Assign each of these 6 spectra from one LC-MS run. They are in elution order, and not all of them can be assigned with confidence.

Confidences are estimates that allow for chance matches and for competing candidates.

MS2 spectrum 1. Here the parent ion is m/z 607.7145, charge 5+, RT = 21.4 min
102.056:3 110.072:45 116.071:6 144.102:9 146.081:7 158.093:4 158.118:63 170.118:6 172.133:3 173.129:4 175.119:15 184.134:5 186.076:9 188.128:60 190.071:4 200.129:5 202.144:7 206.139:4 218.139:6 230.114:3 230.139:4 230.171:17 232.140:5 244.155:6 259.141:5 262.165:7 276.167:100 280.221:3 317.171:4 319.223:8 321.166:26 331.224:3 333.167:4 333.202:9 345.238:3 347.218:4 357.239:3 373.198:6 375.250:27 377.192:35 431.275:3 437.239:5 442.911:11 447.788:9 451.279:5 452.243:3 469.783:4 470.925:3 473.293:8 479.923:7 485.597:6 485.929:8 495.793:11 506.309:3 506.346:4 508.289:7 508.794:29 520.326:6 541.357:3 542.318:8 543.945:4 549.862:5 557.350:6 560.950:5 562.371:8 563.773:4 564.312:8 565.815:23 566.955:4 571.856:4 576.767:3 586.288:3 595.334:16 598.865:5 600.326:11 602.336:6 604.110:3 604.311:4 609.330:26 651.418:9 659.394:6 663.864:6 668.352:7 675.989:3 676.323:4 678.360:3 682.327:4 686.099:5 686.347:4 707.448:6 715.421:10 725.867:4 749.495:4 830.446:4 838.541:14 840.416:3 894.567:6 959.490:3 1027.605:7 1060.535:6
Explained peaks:
mz,ion
175.119,y1 +R
276.167,y2 +T
495.793,y6++
668.352,y9++ +TED
725.867,y10++ +D
840.416,y12++ +TQ
451.279,b4++
508.794,b5++ +D
565.815,b6++ +N
609.330,b7++ +S
452.243,b8+++ +H
485.929,b9+++ +T
566.955,b11+++ +QD
158.093,y1-NH3
259.141,y2-NH3
600.326,b7-H2O++
604.110,precursor-NH3^5
602.336,internal EK[TMT6plex]D
715.421,internal DLEK[TMT6plex]
102.056,immonium E
110.072,immonium H
230.171,intact tag
604.311,precursor-NH3^5 isotope
Ranked matches: {"[TMT6plex]-K[TMT6plex]QGEDNSHTQDTEDLEK[TMT6plex]DTR via the M+1 peak": "high, 99%"}
Intensity explained: 36% | Observed mass: 3033.536 Da (M+1 peak)

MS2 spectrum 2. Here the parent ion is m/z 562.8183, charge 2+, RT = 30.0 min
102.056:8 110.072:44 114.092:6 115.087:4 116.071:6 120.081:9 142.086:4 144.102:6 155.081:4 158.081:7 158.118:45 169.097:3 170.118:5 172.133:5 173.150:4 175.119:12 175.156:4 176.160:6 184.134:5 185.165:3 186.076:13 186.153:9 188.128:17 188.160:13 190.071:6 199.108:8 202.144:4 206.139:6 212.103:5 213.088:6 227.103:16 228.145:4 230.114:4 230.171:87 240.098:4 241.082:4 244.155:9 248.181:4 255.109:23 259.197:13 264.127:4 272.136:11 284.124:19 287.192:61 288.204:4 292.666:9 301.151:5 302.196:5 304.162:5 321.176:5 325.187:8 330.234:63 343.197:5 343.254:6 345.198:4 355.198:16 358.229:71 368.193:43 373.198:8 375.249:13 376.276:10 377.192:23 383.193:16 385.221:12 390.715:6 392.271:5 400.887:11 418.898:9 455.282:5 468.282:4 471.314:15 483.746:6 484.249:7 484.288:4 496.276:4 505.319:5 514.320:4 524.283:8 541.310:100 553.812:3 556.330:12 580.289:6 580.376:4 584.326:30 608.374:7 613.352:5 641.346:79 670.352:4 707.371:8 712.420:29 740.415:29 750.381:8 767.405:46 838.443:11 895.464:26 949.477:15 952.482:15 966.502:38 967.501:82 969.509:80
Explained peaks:
mz,ion
175.119,y1 +R
272.136,y2 +D[Dehydrated]
385.221,y3 +I
484.288,y4 +V
541.310,y5 +G
670.352,y6 +E
767.405,y7 +P
838.443,y8 +A
287.192,b1 +[TMT6plex]-G
358.229,b2 +A
455.282,b3 +P
584.326,b4 +E
641.346,b5 +G
740.415,b6 +V
255.109,y2-NH3
368.193,y3-NH3
524.283,y5-NH3
750.381,y7-NH3
259.197,a1
330.234,a2
556.330,a4
613.352,a5
712.420,a6
553.812,precursor-H2O++
284.124,internal PEG
383.193,internal PEGV
496.276,internal PEGVI
102.056,immonium E
230.171,intact tag
Ranked matches: {"[TMT6plex]-GAPEGVID[Dehydrated]R": "fairly high, 90%"}
Intensity explained: 51% | Observed mass: 1123.622 Da

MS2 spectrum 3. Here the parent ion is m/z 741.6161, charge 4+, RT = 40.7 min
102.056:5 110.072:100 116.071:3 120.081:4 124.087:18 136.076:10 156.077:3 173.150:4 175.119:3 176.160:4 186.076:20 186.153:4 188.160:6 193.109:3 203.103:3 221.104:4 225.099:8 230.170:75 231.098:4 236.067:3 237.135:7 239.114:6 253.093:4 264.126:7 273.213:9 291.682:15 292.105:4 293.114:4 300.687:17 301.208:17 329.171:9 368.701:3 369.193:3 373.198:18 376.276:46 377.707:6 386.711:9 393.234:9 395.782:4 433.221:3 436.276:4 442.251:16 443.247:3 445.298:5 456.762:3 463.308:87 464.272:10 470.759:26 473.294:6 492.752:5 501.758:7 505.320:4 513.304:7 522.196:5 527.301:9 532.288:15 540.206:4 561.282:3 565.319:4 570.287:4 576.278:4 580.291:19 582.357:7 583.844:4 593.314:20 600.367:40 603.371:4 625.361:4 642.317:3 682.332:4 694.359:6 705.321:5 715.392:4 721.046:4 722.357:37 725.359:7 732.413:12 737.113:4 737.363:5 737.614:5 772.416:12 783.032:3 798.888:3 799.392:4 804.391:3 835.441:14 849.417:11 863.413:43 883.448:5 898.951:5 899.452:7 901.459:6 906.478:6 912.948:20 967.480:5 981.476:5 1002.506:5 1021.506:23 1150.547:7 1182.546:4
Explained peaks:
mz,ion
376.276,y1 +K[TMT6plex]
463.308,y2 +S
600.367,y3 +H
300.687,y3++
715.392,y4 +D
772.416,y5 +G
386.711,y5++
901.459,y6 +E
1002.506,y7 +T
501.758,y7++
570.287,y8++ +H
301.208,b1 +[TMT6plex]-A
464.272,b2 +Y
593.314,b3 +E
722.357,b4 +E
835.441,b5 +I
906.478,b6 +A
1021.506,b7 +D
1150.547,b8 +E
725.359,b10++ +E[Methyl]R
798.888,b11++ +F
863.413,b12++ +E
912.948,b13++ +V
981.476,b14++ +H
1182.546,b18++
445.298,y2-H2O
582.357,y3-H2O
291.682,y3-H2O++
377.707,y5-H2O++
883.448,y6-H2O
492.752,y7-H2O++
561.282,y8-H2O++
898.951,y13-NH3++
273.213,a1
436.276,a2
565.319,a3
694.359,a4
737.113,precursor-H2O++++
737.363,precursor-NH3++++
203.103,internal TE-CO
221.104,internal HT-H2O
225.099,internal HS
231.098,internal TE
237.135,internal VH
239.114,internal HT
253.093,internal DH
293.114,internal YE
433.221,internal RFE
532.288,internal RFEV
576.278,internal EE[Methyl]RF
102.056,immonium E
110.072,immonium H
120.081,immonium F
136.076,immonium Y
230.170,intact tag
737.614,precursor-NH3++++ isotope
799.392,b11++ isotope
899.452,y13-NH3++ isotope
Ranked matches: {"[TMT6plex]-AYEEIADEE[Methyl]RFEVHTEGDHSK[TMT6plex]": "medium, 75%", "[TMT6plex]-AYEEIADE[Methyl]ERFEVHTEGDHSK[TMT6plex]": "very low, 5%", "[TMT6plex]-AYEEIADEER[Methyl]FEVHTEGDHSK[TMT6plex]": "very low, 5%"}
These differ only in where the modification sits.
Observed mass: 2962.435 Da

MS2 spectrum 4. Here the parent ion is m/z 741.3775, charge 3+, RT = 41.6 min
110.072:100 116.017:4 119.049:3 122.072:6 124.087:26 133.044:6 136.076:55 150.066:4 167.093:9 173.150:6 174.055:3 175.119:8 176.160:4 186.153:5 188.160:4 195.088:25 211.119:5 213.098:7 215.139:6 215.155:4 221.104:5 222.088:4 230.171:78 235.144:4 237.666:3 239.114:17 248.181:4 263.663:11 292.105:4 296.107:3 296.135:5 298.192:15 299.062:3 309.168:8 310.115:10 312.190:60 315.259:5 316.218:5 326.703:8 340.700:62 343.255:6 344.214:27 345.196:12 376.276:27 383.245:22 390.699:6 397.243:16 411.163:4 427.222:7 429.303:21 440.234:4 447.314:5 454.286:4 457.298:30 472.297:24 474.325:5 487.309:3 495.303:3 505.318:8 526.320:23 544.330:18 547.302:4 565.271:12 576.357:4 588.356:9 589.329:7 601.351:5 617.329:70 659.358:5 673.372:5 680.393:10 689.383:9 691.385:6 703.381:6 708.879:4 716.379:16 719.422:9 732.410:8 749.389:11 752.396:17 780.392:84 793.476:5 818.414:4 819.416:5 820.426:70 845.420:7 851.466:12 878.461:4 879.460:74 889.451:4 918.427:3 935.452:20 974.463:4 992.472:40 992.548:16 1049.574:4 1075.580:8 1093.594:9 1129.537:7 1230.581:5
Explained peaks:
mz,ion
749.389,y4
820.426,y5 +A
935.452,y6 +D
992.472,y7 +G
1129.537,y8 +H
565.271,y8++
1230.581,y9 +T
344.214,b1 +[TMT6plex]-N
457.298,b2 +I
617.329,b3 +C[Carbamidomethyl]
780.392,b4 +Y
879.460,b5 +V
992.548,b6 +I
1093.594,b7 +T
918.427,y6-NH3
974.463,y7-H2O
1075.580,b7-H2O
316.218,a1
429.303,a2
589.329,a3
752.396,a4
851.466,a5
167.093,internal HG-CO
195.088,internal HG
211.119,internal TH-CO
215.139,internal IT
221.104,internal TH-H2O
239.114,internal TH
296.135,internal THG
310.115,internal HGD
411.163,internal THGD
544.330,internal DAK[TMT6plex]
601.351,internal GDAK[TMT6plex]
659.358,internal DAK[TMT6plex]D
673.372,internal AK[TMT6plex]DQ[Deamidated]
110.072,immonium H
133.044,immonium C(cam)
136.076,immonium Y
230.171,intact tag
Ranked matches: {"[TMT6plex]-NIC[Carbamidomethyl]YVITHGDAK[TMT6plex]DQ[Deamidated]E": "fairly high, 95%"}
Intensity explained: 61% | Observed mass: 2221.111 Da

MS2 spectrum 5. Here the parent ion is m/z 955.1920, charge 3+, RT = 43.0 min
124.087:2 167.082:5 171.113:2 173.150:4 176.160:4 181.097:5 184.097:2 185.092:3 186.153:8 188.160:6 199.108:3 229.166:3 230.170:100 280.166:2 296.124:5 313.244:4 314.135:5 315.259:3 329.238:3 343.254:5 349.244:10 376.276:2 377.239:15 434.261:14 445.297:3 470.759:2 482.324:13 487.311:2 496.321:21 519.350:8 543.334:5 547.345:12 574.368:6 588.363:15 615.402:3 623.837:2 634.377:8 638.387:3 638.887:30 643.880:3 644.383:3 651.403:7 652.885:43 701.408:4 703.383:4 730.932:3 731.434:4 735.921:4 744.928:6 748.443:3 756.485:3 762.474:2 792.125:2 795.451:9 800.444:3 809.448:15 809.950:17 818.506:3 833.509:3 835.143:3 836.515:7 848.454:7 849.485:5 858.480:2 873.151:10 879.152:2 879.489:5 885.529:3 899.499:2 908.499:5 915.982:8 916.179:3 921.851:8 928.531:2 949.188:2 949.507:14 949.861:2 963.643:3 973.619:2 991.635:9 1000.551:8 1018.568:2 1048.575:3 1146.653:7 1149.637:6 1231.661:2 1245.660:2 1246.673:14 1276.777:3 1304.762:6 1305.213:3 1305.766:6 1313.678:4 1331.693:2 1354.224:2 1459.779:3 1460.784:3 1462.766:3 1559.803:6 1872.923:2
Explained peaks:
mz,ion
376.276,y1 +K[TMT6plex]
848.454,y4 +K[Succinyl]ED
949.507,y5 +T
1048.575,y6 +V
1246.673,y8 +PT
623.837,y8++
1559.803,y11 +PSE
1872.923,y14 +PSE
377.239,b1 +[TMT6plex]-F
434.261,b2 +G
547.345,b3 +L
634.377,b4 +S
991.635,b5 +K[TMT6plex]
496.321,b5++
588.363,b7++ +PS
1304.762,b8 +E
652.885,b8++
701.408,b9++ +P
744.928,b10++ +S
809.448,b11++ +E
908.499,b13++ +PT
973.619,b5-H2O
487.311,b5-H2O++
643.880,b8-H2O++
735.921,b10-H2O++
800.444,b11-H2O++
899.499,b13-H2O++
349.244,a1
519.350,a3
963.643,a5
949.188,precursor-H2O+++
296.124,internal PSE-H2O
314.135,internal PSE
615.402,internal GLSK[TMT6plex]
230.170,intact tag
644.383,b8-H2O++ isotope
809.950,b11++ isotope
1305.766,b8 isotope
Ranked matches: {"[TMT6plex]-FGLSK[TMT6plex]PSEPSEPTVTK[Succinyl]EDK[TMT6plex]": "fairly high, 90%"}
Intensity explained: 59% | Observed mass: 2862.554 Da

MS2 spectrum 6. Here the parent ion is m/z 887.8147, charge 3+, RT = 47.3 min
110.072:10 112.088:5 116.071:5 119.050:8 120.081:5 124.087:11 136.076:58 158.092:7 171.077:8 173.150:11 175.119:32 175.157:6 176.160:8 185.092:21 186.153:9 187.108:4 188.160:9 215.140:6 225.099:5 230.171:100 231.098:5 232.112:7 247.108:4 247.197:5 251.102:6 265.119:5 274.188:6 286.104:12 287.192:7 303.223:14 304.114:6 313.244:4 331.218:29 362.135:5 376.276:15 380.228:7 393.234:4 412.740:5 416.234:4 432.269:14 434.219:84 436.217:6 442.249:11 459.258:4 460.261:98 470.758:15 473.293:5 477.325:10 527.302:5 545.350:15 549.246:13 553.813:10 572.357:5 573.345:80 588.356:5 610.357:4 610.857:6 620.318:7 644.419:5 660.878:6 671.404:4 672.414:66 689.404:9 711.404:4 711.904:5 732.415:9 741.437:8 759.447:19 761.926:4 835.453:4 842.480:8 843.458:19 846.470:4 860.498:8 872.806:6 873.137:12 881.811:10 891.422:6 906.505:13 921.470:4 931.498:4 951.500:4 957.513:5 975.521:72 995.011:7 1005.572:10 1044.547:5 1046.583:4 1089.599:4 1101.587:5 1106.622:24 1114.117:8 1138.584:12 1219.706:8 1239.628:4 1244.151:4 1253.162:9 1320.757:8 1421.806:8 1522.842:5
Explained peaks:
mz,ion
175.119,y1 +R
274.188,y2 +V
434.219,y3 +C[Carbamidomethyl]
549.246,y4 +D
906.505,y5 +K[TMT6plex]
1005.572,y6 +V
1106.622,y7 +T
553.813,y7++
1219.706,y8 +L
610.357,y8++
1320.757,y9 +T
660.878,y9++
1421.806,y10 +T
711.404,y10++
1522.842,y11 +T
761.926,y11++
843.458,y12++ +Y
951.500,y14++ +TD
995.011,y15++ +S
1044.547,y16++ +V
331.218,b1 +[TMT6plex]-T
460.261,b2 +E
573.345,b3 +I
672.414,b4 +V
759.447,b5 +S
860.498,b6 +T
975.521,b7 +D
1138.584,b8 +Y
1239.628,b9 +T
1114.117,b16++
158.092,y1-NH3
1089.599,y7-NH3
442.249,b2-H2O
741.437,b5-H2O
842.480,b6-H2O
957.513,b7-H2O
303.223,a1
432.269,a2
545.350,a3
644.419,a4
881.811,precursor-NH3+++
187.108,internal VS
215.140,internal TL
247.108,internal YT-H2O
265.119,internal YT
286.104,internal STD-H2O
304.114,internal STD
473.293,internal K[TMT6plex]D
112.088,immonium R-NH3
136.076,immonium Y
230.171,intact tag
610.857,y8++ isotope
711.904,y10++ isotope
Ranked matches: {"[TMT6plex]-TEIVSTDYTTTLTVK[TMT6plex]DC[Carbamidomethyl]VR via the M+1 peak": "high, 99%"}
Intensity explained: 75% | Observed mass: 2660.422 Da (M+1 peak)

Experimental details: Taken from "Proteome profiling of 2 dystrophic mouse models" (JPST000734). Source species: Mus musculus. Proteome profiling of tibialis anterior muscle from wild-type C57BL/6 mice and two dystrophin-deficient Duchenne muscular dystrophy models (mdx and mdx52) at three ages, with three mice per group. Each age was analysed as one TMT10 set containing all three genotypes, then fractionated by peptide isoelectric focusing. Proteins were digested with trypsin. Which instrument and fragmentation? Q Exactive and HCD.